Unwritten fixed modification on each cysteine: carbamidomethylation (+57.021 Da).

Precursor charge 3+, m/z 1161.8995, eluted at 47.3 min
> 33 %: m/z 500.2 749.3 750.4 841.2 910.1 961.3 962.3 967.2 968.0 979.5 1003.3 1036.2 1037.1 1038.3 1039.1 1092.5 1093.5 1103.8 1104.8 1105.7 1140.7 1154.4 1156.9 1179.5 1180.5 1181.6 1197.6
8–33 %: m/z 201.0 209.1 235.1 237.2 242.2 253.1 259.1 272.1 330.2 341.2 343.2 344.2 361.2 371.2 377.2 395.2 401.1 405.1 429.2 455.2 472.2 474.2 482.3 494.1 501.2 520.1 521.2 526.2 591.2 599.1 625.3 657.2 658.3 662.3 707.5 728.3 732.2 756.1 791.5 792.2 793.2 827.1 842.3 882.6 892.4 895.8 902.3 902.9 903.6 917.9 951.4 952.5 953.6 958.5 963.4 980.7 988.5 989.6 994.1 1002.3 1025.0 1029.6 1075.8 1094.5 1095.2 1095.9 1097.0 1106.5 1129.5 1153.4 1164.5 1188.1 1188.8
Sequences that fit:
#1 VAAEEVENHLLAHPAVHDAAMVSMPDQFLGER (near certain)
Modified residues: none | Precursor error: +1.6 ppm | Share of listed intensity explained: 39% | Cleavages seen: 16 of 31 | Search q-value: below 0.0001 | Protein match: 2,3-dihydroxybenzoate-AMP ligase (dhbE, P40871) | Position in protein: 440-471 | Protein's organism: Bacillus subtilis | Neutral mass: 3482.677 Da
Fragment assignments: 962.3 -> b9-NH3 or y26+++ | 961.3 -> y8 | 1179.5 -> y10 | 1036.2 -> y19++ | 749.3 -> y6 | 1092.5 -> y9 or b10 | 1038.3 -> b20++ | 967.2 -> b18++ | 1103.8 -> b21++ or b31+++ | 500.2 -> b5 | 750.4 -> y6 isotope | 841.2 -> b16++ | 979.5 -> b9 | 791.5 -> b15++ | 1153.4 -> b22++ | 242.2 -> b3 | 707.5 -> b13++ | 728.3 -> b7 | 371.2 -> b4 | 902.9 -> y16++ | 361.2 -> y3 | 501.2 -> b5 isotope | 756.1 -> b14++ | 474.2 -> y4 | 343.2 -> y3-H2O or a4

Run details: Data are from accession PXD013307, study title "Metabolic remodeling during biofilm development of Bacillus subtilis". Species of origin: Bacillus subtilis subsp. subtilis NCIB 3610 = ATCC 6051 = DSM 10. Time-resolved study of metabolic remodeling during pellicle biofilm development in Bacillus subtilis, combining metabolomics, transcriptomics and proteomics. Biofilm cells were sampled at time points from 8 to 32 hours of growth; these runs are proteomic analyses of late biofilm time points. The protease here was trypsin. How were the ions fragmented? By HCD. Expect fragment mass errors of up to 0.5 m/z.